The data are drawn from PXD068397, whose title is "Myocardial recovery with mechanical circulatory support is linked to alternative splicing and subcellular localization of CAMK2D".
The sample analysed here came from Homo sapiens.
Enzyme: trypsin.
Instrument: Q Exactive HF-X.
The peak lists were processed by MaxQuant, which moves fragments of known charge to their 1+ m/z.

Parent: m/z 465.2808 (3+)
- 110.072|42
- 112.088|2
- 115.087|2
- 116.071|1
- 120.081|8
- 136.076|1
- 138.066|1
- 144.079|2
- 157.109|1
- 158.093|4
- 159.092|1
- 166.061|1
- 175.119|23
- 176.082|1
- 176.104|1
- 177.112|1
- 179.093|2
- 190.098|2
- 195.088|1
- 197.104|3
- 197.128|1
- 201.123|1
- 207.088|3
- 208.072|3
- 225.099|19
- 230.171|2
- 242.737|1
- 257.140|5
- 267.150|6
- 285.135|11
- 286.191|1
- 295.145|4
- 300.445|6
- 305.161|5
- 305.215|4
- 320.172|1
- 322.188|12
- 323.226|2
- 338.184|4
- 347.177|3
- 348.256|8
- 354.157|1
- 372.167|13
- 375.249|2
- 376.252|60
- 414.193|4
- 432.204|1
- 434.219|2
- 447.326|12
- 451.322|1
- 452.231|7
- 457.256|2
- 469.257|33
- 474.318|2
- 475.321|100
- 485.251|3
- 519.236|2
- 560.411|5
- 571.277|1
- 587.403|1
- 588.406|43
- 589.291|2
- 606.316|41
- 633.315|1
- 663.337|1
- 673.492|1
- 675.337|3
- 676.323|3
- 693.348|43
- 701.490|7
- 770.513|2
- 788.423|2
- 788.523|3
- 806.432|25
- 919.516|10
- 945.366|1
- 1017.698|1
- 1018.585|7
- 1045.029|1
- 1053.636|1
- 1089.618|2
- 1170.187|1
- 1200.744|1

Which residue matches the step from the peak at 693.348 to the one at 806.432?
Spacing 113.084 -> leucine or isoleucine (L/I), residue mass 113.084.

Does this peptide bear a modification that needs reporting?
Yes, a TMTpro tag on the N-terminus.

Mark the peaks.
immonium H = 110.072; immonium R-17 = 112.088; immonium F = 120.081; y1-18 = 157.109; y1-17 = 158.093; y1 = 175.119; int(SH-28) = 197.104; int(LS) = 201.123; int(SH-18) = 207.088; int(SH) = 225.099; int(HF-28) = 257.140; int(HF) = 285.135; y4-17^2 = 295.145; y2-17 = 305.161; cleaved tag = 305.215; int(LSH-18) = 320.172; y2 = 322.188; int(LSH) = 338.184; y5^2 = 347.177; a1 = 348.256; int(SHF-18) = 354.157; int(SHF) = 372.167; b1 = 376.252; int(HFF) = 432.204; a2 = 447.326; y3-17 = 452.231; y3 = 469.257; b2 = 475.321; int(LSHF) = 485.251; int(SHFF) = 519.236; a3 = 560.411; b3 = 588.406; y4-17 = 589.291; y4 = 606.316; a4 = 673.492; y5-18 = 675.337; y5-17 = 676.323; y5 = 693.348; b4 = 701.490; b5-18 = 770.513; y6-18 = 788.423; b5 = 788.523; y6 = 806.432; y7 = 919.516; y8 = 1018.585

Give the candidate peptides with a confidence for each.
1) [TMTpro]-AVILSHFFR - 99%

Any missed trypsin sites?
Count: 0.

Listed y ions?
y1, y2, y3, y4, y5, y6, y7 and y8.